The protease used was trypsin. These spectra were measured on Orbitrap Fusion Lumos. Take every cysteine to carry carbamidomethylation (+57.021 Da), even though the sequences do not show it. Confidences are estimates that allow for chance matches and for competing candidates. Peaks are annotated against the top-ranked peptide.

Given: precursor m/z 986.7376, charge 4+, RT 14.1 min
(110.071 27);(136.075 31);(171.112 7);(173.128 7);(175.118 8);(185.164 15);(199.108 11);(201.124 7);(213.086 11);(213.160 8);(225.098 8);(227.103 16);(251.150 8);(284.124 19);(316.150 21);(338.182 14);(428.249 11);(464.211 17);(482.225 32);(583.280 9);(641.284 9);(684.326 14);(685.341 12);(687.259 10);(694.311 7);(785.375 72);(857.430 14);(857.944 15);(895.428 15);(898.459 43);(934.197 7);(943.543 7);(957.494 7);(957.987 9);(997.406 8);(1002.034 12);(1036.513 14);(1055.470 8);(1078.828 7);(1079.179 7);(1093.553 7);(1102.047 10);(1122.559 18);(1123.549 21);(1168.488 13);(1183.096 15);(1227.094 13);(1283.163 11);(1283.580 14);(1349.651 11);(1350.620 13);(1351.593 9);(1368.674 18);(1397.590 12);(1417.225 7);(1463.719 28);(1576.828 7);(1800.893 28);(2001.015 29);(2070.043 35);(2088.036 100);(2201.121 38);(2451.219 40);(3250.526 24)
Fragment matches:
imm H 110.071
imm Y 136.075
int(PT-CO) 171.112
int(LS-CO) 173.128
y1 175.118
a2 185.164
int(PT) 199.108
int(LS) 201.124
int(PD) 213.086
b2 213.160
int(SH) 225.098
int(PE) 227.103
int(HL) 251.150
int(PEG) 284.124
int(LSH) 338.182
int(PEGPT) 482.225
y5 583.280
y6 684.326
y7 785.375
y15^2+ 857.430
y8 898.459
y17^2+ 957.494
y17^2+ isotope 957.987
y10 1122.559
y13 1463.719
y16 1800.893
y18 2001.015
y19-H2O 2070.043
y19 2088.036
y20 2201.121
y22 2451.219
y30 3250.526
Best candidate: LVPEGPTPDSSEGNLSYLSSLSHLNNLSHLTTSSSFR, 90%
Mods: none | Calculated monoisotopic mass: 3942.9236 Da | Share of listed intensity explained: 67% | Bonds covered: 16 of 36 | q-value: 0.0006 | Observed mass: 3942.921 Da